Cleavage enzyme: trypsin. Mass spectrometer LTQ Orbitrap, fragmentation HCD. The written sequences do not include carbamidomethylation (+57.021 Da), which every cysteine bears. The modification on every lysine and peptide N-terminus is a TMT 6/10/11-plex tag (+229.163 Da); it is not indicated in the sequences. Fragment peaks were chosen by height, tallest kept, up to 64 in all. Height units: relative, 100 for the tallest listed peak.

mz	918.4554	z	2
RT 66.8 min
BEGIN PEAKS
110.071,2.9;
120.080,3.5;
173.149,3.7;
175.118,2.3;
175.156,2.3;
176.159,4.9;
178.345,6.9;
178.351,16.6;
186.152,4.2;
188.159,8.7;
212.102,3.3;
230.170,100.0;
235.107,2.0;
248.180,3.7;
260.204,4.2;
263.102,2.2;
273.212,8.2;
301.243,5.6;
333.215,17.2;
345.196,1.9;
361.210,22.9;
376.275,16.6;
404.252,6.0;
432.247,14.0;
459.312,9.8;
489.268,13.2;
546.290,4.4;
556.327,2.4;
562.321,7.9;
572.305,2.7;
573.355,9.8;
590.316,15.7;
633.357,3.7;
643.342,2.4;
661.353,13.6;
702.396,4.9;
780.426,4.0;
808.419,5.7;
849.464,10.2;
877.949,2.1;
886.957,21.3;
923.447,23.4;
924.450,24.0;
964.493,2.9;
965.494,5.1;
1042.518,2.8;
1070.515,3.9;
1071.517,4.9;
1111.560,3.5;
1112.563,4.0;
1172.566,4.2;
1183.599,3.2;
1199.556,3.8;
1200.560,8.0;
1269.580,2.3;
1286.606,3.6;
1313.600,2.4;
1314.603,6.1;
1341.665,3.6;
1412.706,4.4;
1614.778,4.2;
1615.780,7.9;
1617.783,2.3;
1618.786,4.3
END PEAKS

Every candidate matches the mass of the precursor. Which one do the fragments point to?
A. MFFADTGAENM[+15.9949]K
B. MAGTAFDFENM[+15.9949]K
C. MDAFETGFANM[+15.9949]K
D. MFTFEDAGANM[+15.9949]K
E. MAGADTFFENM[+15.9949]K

B
Matching b and y ions: 5 for A, 11 for B, 5 for C, 5 for D and 8 for E.

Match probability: 99%
Labelled peaks:
ion	m/z
immonium F	120.080
whole tag	230.170
a1	333.215
b1	361.210
y1	376.275
a2	404.252
b2	432.247
y2-CH4SO	459.312
b3	489.268
a4	562.321
b4-H2O	572.305
y3-CH4SO	573.355
b4	590.316
a5	633.357
b5-H2O	643.342
b5	661.353
y4-CH4SO	702.396
a6	780.426
b6	808.419
y5-CH4SO	849.464
b7	923.447
b7 M+1	924.450
y6-CH4SO	964.493
a8	1042.518
b8	1070.515
b8 M+1	1071.517
y7-CH4SO	1111.560
y7-CH4SO M+1	1112.563
b9	1199.556
b10	1313.600